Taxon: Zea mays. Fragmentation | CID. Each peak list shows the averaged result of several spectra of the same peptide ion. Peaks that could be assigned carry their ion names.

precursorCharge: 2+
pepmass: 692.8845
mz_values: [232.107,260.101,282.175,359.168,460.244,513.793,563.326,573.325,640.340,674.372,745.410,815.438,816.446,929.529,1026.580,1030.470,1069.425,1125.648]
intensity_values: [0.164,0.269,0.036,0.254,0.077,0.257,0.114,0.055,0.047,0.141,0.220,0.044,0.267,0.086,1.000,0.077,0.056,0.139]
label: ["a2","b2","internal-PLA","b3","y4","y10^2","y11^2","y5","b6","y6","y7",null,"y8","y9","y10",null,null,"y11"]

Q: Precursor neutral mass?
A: A neutral mass of 1383.754 Da follows from (m/z − 1.00728) × 2.

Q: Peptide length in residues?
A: 13 residues.

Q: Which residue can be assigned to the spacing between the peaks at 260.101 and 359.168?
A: The distance between the peaks is 99.067, which fits the residue mass of valine (V), 99.068.

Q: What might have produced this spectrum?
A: {"C(+57.02)VVPLAATISPTR": 0.99}

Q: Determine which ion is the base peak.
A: m/z 1026.580 corresponds to y10, i.e. the last 10 residues (PLAATISPTR), charge 1+.

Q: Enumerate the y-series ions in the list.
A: y4, y5, y6, y7, y8, y9, y10 and y11.

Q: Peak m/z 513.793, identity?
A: At m/z 513.793: y10^2, corresponding to the last 10 residues (PLAATISPTR), charge 2+.

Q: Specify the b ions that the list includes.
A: b2, b3 and b6.